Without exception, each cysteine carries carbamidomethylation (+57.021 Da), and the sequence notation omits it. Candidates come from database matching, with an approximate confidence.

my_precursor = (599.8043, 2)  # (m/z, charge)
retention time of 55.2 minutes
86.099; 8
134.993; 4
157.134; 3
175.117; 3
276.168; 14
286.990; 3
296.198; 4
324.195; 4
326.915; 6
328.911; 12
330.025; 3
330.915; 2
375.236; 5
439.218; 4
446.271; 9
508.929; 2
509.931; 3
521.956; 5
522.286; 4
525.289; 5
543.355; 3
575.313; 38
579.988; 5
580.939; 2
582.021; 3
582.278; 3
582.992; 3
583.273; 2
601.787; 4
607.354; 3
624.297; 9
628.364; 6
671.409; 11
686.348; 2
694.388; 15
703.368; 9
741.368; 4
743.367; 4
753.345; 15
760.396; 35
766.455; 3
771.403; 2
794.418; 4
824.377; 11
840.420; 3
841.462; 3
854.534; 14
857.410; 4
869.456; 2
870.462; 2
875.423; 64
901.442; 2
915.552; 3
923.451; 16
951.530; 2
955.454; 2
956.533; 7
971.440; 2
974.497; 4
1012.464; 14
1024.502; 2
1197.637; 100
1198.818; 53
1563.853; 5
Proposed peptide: (-17.03)-QLVDGQEAVTR - almost certain
Modifications: cyclisation to pyroglutamate on the N-terminus; Elemental formula: C50H83N15O19; Monoisotopic mass: 1197.5990 Da; Precursor error: -4.1 ppm; Share of listed intensity explained: 44%; Bonds covered: 9 of 10; Precursor neutral mass: 1197.594 Da
Identified fragments: 86.10 imm L/I | 175.12 y(1) | 276.17 y(2) | 296.20 a(3) | 324.20 b(3) | 375.24 y(3) | 439.22 b(4) | 446.27 y(4) | 575.31 y(5) | 624.30 b(6) | 686.35 y(6)-NH3 | 703.37 y(6) | 743.37 y(7)-NH3 | 753.35 b(7) | 760.40 y(7) | 824.38 b(8) | 857.41 y(8)-H2O | 875.42 y(8) | 923.45 b(9) | 974.50 y(9) | 1024.50 b(10)

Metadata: Sample species: Pseudomonas fluorescens. Cleavage enzyme: trypsin. The data come from TripleTOF 6600.